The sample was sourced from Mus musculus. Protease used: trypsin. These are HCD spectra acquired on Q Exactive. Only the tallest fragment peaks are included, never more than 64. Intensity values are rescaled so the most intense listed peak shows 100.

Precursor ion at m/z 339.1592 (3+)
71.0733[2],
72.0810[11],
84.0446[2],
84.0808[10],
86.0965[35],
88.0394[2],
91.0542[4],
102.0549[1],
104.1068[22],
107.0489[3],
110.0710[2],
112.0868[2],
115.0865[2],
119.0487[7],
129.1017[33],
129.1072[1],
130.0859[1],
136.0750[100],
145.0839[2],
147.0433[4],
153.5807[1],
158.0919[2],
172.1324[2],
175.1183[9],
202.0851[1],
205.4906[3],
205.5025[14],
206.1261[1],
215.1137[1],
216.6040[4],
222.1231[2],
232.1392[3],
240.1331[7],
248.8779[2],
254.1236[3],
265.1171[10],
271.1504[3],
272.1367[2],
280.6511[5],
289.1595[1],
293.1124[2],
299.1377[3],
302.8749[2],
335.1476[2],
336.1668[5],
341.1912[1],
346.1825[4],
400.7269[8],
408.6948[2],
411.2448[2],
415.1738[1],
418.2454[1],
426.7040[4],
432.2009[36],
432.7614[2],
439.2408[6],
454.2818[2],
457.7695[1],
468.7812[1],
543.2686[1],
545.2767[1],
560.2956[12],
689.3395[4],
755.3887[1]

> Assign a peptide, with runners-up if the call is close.
YYEKPC(cam)R
ID confidence: 99%
Other contenders: nothing close

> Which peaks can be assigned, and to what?
136.08 = immonium Y | 432.20 = y(3) | 560.30 = y(4) | 84.08 = immonium K-NH3 | 265.12 = internal-YE-CO | 175.12 = y(1) | 280.65 = y(4)²⁺ | 336.17 = y(5)-H2O²⁺ | 216.60 = y(3)²⁺ | 689.34 = y(5) | 426.70 = y(6)²⁺ | 299.14 = a(2) | 158.09 = y(1)-NH3 | 293.11 = internal-YE | 112.09 = immonium R-NH3 | 335.15 = y(2) | 84.04 = immonium E-H2O | 272.14 = y(4)-NH3²⁺ | 102.05 = immonium E | 415.17 = y(3)-NH3 | 543.27 = y(4)-NH3

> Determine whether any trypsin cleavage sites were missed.
There are none.

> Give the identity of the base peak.
The peak at m/z 136.0750 is assigned to immonium Y, which represents the immonium ion of tyrosine.